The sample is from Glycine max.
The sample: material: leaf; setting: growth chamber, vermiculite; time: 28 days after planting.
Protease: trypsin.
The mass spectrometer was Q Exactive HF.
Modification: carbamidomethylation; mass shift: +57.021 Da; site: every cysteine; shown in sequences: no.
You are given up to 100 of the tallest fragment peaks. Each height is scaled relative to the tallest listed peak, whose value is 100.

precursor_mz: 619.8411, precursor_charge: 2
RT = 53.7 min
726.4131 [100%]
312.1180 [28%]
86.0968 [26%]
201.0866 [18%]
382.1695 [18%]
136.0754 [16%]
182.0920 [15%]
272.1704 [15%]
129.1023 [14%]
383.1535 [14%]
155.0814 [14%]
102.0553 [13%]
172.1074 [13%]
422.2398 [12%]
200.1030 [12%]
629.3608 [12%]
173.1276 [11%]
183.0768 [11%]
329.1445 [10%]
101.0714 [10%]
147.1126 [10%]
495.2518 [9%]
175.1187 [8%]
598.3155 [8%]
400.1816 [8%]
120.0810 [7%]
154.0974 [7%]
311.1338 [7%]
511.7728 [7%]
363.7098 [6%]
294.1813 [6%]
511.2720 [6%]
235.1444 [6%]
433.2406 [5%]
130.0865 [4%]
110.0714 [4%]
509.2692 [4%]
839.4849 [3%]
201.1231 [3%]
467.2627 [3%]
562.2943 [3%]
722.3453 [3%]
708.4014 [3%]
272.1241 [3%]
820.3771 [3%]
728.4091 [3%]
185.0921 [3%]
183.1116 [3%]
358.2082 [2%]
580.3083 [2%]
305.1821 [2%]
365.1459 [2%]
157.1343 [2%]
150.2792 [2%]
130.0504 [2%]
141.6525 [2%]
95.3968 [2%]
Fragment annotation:
726.4131: y7+
312.1180: b3-NH3+
86.0968: imm L/I
201.0866: int. AE
382.1695: b4-H2O+
182.0920: b2-H2O+
129.1023: y1-H2O+
383.1535: b4-NH3+
102.0553: imm E
172.1074: a2+
422.2398: int. PPVQ
200.1030: b2+
629.3608: y6+
183.0768: b2-NH3+
329.1445: b3+
101.0714: a1+
147.1126: y1+
495.2518: b5-H2O+
400.1816: b4+
311.1338: b3-H2O+
363.7098: y7++
294.1813: int. PPV
433.2406: y4+
130.0865: y1-NH3+
509.2692: int. PPVQS
201.1231: y2-NH3+
708.4014: y7-H2O+
272.1241: int. AEA
580.3083: int. PPVQSA
305.1821: y3+
Matches:
#1 QAEAIPPVQSAK (near certain)
Molecular formula: C54H91N15O18
Monoisotopic mass: 1237.6667 Da
Share of listed intensity explained: 73%
Bonds covered: 8 of 11
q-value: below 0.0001
Order taken from the database: Q1-A2, P7-V8, S10-A11